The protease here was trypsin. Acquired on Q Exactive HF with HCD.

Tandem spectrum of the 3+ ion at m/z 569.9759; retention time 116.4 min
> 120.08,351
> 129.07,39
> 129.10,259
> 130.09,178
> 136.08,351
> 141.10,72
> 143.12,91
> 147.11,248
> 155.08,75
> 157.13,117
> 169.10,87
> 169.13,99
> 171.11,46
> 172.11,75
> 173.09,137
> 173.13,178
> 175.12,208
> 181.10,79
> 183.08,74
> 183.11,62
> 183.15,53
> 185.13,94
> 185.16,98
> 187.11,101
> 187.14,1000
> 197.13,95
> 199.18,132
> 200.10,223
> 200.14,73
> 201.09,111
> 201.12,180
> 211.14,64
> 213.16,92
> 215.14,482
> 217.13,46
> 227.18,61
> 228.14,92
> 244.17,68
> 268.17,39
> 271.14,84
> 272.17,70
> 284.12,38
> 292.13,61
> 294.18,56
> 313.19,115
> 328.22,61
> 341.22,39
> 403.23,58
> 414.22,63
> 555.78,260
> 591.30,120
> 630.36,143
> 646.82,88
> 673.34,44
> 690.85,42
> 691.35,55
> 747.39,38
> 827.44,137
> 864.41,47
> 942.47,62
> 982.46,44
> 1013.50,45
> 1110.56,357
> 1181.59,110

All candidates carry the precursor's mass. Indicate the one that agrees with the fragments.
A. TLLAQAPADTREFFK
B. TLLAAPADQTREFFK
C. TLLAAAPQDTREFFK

Select A (TLLAQAPADTREFFK). Matched b and y ions per candidate: 14 for A, 8 for B and 9 for C.

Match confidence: almost certain
Assignments: {"immonium F": 120.08, "y1-H2O+": 129.10, "y1-NH3+": 130.09, "AP-CO internal": 141.10, "y1+": 147.11, "LA-CO internal": 157.13, "AP internal": 169.10, "AQ-CO internal": 172.11, "LA internal": 185.13, "a2+": 187.14, "b2-H2O+": 197.13, "LL-CO internal": 199.18, "AQ internal": 200.10, "b2+": 215.14, "LL internal": 227.18, "AQA internal": 271.14, "PAD internal": 284.12, "y2+": 294.18, "LAQ internal": 313.19, "b3+": 328.22, "y6++": 414.22, "y9++": 555.78, "y10++": 591.30, "y11-NH3++": 646.82, "y12++": 690.85, "y12++ M+1": 691.35, "y13++": 747.39, "y6+": 827.44, "y7+": 942.47, "y8+": 1013.50, "y9+": 1110.56, "y10+": 1181.59}